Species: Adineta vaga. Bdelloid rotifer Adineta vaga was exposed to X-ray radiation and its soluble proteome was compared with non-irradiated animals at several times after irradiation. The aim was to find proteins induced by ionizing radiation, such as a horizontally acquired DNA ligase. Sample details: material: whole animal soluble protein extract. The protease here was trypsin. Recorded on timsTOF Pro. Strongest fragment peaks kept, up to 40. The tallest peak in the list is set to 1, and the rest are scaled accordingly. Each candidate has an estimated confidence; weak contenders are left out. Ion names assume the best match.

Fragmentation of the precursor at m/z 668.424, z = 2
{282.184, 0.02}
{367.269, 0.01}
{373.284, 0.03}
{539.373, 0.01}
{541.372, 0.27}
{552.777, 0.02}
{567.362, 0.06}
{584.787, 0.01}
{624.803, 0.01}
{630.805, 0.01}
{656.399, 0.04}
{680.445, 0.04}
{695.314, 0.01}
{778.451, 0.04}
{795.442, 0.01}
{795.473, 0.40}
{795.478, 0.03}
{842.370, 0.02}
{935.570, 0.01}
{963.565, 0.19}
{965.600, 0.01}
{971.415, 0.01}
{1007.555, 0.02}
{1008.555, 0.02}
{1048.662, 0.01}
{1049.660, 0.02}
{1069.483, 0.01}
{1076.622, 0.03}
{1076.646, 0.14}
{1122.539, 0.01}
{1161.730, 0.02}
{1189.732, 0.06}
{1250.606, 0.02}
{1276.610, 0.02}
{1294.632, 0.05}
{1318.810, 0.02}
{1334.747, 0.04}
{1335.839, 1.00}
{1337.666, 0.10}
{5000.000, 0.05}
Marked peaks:
y3 373.284
y5 541.372
y6 656.399
y9 965.600
b5 567.362
b6 680.445
b7 795.473
b9 963.565
b10 1076.646
b11 1189.732
y11-H2O 1161.730
b7-NH3 778.451
a9 935.570
parent 1335.839
internal PAL 282.184
Sequence: RITPVIDPALIK
Estimated confidence: firm
Modified residues: none | Elemental formula: C62H110N16O16 | Intensity explained: 80% | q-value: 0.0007 | Measured neutral mass: 1334.833 Da | Residues whose order the peaks leave open: R1-T3, P4-V5, P8-A9